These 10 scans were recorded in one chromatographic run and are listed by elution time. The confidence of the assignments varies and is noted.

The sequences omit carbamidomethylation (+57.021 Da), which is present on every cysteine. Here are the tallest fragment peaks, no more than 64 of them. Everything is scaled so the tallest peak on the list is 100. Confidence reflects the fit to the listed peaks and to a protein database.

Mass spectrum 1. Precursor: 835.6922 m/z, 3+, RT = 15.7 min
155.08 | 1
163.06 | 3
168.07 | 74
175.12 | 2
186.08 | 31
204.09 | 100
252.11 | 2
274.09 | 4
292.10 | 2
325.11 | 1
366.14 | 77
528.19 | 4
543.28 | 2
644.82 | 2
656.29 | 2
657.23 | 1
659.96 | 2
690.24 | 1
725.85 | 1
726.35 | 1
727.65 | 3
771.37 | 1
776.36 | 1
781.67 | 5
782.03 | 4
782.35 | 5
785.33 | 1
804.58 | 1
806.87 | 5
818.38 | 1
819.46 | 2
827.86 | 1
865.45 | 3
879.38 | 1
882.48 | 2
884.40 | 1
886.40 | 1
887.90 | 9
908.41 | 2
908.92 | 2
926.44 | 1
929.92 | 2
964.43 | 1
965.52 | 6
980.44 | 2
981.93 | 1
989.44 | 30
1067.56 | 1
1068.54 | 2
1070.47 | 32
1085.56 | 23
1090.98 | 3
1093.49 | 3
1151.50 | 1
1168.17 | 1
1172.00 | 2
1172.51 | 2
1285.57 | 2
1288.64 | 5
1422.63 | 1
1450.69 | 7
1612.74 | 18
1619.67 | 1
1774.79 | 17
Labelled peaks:
175.12,y1
656.29,y5
785.33,y6
884.40,y7
1285.57,y11
1422.63,y12
252.11,b2
168.07,HexNAc-2H2O oxonium
186.08,HexNAc-H2O oxonium
204.09,HexNAc oxonium
366.14,HexHexNAc oxonium
528.19,Hex2HexNAc oxonium
659.96,Y1^3
727.65,Y2^3
781.67,Y3^3
887.90,Y0^2
989.44,Y1^2
1090.98,Y2^2
1172.00,Y3^2
1774.79,Y0
Best candidate: NHTHGACLVECPSHR, glycosylated (about 730 Da of glycan, composition uncertain)
Confidence: fairly confident

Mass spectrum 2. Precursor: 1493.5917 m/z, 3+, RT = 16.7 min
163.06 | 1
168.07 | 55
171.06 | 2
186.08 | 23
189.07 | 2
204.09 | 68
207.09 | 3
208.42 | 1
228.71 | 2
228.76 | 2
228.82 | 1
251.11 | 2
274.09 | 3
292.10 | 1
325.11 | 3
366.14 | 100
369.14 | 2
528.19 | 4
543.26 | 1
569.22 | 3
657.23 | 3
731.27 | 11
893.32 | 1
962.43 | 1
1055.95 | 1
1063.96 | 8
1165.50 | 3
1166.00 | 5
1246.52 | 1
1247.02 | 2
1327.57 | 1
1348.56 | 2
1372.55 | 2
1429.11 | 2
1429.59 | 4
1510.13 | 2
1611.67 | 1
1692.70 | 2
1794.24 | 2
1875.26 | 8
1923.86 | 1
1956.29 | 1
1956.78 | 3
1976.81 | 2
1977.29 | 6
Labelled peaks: nothing assigned
Best candidate: not identified

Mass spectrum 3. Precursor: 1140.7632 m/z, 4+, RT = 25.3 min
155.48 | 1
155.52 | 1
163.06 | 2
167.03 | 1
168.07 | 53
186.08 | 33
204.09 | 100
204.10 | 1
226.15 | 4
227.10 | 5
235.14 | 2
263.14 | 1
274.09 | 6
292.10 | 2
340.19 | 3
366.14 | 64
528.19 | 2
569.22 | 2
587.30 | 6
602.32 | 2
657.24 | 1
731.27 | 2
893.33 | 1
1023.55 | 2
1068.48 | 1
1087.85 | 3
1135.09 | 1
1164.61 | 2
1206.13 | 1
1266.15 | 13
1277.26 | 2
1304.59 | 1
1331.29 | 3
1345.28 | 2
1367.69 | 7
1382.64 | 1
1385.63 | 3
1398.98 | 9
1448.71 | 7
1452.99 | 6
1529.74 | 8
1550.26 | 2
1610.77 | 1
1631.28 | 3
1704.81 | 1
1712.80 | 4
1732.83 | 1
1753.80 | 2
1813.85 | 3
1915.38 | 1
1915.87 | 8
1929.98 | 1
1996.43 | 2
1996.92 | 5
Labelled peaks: nothing assigned
Best candidate: none found

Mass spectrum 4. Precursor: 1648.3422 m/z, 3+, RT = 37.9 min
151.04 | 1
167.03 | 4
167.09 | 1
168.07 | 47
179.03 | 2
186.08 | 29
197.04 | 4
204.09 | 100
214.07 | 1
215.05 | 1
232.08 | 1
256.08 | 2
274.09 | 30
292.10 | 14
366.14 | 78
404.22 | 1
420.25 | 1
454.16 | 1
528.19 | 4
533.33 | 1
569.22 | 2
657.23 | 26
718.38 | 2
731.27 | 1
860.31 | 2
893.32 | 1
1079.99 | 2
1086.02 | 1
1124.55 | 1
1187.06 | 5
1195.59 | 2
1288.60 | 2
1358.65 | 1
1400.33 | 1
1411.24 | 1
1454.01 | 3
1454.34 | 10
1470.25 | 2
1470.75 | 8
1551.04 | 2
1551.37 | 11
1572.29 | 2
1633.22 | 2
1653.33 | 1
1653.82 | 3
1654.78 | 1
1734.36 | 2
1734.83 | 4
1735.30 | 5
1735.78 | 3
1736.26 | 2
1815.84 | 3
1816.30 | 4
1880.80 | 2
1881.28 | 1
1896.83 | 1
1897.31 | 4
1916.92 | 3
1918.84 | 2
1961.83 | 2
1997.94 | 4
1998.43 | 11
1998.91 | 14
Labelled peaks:
404.22,y4
718.38,y7
1124.55,y10
1195.59,y11
1358.65,y12
168.07,HexNAc-2H2O oxonium
186.08,HexNAc-H2O oxonium
204.09,HexNAc oxonium
274.09,NeuAc-H2O oxonium
292.10,NeuAc oxonium
366.14,HexHexNAc oxonium
528.19,Hex2HexNAc oxonium
657.23,HexHexNAcNeuAc oxonium
1187.06,Y1^2
1288.60,Y2^2
Best candidate: ITPNNN(HexNAc6Hex6NeuAc2)GTYACFVSNLATGR
Confidence: fairly confident
Modified residues: an N-glycan of composition HexNAc6Hex6NeuAc2 on N6 | Elemental formula: C198H316N36O107S

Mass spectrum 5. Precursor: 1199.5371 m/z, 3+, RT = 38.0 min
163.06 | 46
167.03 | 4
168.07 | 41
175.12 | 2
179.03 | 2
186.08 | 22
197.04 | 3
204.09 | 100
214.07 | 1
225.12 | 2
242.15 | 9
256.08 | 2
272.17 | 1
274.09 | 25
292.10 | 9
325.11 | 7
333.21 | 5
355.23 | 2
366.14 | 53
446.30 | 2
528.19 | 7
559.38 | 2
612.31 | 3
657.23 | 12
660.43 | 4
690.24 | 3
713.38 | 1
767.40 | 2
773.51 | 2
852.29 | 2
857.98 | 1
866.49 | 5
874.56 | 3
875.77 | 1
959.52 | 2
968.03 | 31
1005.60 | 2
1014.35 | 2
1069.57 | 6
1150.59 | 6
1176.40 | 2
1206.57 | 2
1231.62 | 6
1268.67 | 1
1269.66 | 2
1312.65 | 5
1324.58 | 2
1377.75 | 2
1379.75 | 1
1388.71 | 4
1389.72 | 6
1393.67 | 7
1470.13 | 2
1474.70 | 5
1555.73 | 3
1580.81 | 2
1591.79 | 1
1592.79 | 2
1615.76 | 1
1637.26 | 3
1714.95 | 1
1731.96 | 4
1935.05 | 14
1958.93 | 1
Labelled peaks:
333.21,y3
446.30,y4
559.38,y5
660.43,y6
773.51,y7
874.56,y8
1005.60,y9
1377.75,y13
242.15,b2
355.23,b3
225.12,b2-NH3
1268.67,b12-H2O
1269.66,b12-NH3
168.07,HexNAc-2H2O oxonium
186.08,HexNAc-H2O oxonium
204.09,HexNAc oxonium
366.14,HexHexNAc oxonium
528.19,Hex2HexNAc oxonium
713.38,Y2^3
767.40,Y3^3
866.49,Y0^2
968.03,Y1^2
1069.57,Y2^2
1150.59,Y3^2
1231.62,Y4^2
1312.65,Y5^2
1731.96,Y0
1935.05,Y1
Best candidate: LQLSNGNMTLTLLSVK with an N-glycan of about 1865 Da, composition not settled
Confidence: fairly confident

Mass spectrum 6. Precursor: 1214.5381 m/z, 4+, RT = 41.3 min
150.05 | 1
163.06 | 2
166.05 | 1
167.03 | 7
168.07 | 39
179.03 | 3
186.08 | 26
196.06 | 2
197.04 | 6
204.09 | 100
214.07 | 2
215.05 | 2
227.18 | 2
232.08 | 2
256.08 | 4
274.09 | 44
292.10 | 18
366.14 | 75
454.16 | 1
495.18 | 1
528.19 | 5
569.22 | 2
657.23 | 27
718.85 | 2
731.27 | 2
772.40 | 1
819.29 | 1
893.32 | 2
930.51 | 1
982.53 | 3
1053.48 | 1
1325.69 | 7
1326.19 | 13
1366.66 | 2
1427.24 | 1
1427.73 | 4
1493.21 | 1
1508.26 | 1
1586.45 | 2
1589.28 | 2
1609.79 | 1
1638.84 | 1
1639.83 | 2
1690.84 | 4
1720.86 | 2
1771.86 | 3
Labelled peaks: nothing assigned
Best candidate: unassigned

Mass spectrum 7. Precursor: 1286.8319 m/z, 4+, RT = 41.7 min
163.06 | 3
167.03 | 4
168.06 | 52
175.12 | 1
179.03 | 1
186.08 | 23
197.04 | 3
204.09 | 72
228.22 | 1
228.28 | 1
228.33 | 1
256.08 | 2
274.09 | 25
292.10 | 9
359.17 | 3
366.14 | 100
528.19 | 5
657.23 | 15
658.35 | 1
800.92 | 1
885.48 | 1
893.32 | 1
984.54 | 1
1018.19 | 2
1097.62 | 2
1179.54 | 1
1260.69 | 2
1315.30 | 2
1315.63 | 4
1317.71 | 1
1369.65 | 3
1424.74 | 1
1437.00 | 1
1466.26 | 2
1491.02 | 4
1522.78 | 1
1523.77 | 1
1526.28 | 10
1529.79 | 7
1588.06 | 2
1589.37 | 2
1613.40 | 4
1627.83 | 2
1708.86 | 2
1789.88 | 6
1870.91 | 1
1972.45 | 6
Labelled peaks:
175.12,y1
359.17,b3
658.35,b6
885.48,b8
984.54,b9
1097.62,b10
1260.69,b11
1317.71,b12
1529.79,b14
800.92,b15^2
168.06,HexNAc-2H2O oxonium
186.08,HexNAc-H2O oxonium
204.09,HexNAc oxonium
366.14,HexHexNAc oxonium
528.19,Hex2HexNAc oxonium
1424.74,Y0^2
1526.28,Y1^2
1627.83,Y2^2
1708.86,Y3^2
1789.88,Y4^2
1870.91,Y5^2
Best candidate: RSDSVILNVLYGPDAPTISPLNTSYR with an N-glycan of about 2296 Da, composition not settled
Confidence: fairly confident

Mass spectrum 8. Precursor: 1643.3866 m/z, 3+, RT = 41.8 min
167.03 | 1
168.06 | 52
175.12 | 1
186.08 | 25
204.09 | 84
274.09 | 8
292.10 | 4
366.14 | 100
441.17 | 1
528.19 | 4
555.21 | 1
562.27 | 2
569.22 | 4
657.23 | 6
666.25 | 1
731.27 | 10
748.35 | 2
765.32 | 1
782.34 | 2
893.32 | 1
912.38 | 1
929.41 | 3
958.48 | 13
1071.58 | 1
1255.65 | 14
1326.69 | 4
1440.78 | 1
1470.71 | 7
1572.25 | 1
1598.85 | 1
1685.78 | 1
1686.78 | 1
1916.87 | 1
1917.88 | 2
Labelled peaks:
175.12,y1
562.27,y5
748.35,y6
958.48,y8
1071.58,y9
1255.65,y11
1326.69,y12
555.21,b5
782.34,b7
929.41,b8
666.25,b6-NH3
765.32,b7-NH3
912.38,b8-NH3
168.06,HexNAc-2H2O oxonium
186.08,HexNAc-H2O oxonium
204.09,HexNAc oxonium
366.14,HexHexNAc oxonium
528.19,Hex2HexNAc oxonium
1470.71,Y1^2
1572.25,Y2^2
441.17,internal PNND
Best candidate: NPNNDQVFPNGTLAPSIPIWGGSWR with an N-glycan of about 2191 Da, composition not settled
Confidence: fairly confident

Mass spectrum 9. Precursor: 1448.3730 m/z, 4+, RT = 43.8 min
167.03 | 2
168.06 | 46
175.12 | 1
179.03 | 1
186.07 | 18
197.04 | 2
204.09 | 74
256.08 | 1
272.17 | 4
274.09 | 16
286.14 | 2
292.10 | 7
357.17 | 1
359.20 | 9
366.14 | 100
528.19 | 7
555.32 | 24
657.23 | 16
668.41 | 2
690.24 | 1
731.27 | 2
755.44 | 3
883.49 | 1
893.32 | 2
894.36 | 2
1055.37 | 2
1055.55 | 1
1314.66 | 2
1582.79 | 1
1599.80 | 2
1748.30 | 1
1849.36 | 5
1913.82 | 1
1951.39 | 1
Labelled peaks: nothing assigned
Best candidate: no confident match

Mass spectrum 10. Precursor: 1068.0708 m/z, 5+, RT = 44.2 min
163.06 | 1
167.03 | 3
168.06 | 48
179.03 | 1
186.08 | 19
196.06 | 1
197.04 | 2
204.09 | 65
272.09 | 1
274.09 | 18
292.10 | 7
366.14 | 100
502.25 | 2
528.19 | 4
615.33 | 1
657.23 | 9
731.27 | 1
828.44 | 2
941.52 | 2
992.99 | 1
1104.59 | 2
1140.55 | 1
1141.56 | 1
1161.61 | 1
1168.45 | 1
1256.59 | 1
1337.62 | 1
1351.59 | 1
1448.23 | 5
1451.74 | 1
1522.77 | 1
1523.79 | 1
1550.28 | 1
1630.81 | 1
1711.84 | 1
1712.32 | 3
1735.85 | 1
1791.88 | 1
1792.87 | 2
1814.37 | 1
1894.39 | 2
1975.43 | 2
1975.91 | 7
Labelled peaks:
502.25,b5
615.33,b6
828.44,b8
941.52,b9
1104.59,b10
1161.61,b11
272.09,b3-H2O
168.06,HexNAc-2H2O oxonium
186.08,HexNAc-H2O oxonium
204.09,HexNAc oxonium
274.09,NeuAc-H2O oxonium
292.10,NeuAc oxonium
366.14,HexHexNAc oxonium
528.19,Hex2HexNAc oxonium
657.23,HexHexNAcNeuAc oxonium
1141.56,Y4^3
1448.23,Y1^2
1630.81,Y3^2
1711.84,Y4^2
1712.32,Y4^2 isotope
Best candidate: SDSVILNVLYGPDAPTISPLN(HexNAc6Hex7NeuAc1)TSYR
Confidence: fairly confident
Modified residues: an N-glycan of composition HexNAc6Hex7NeuAc1 on N21 | Elemental formula: C221H355N37O113

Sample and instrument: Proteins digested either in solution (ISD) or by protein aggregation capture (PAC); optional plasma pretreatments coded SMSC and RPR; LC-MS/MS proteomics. Protein cleavage by trypsin. The experiment used HCD for fragmentation.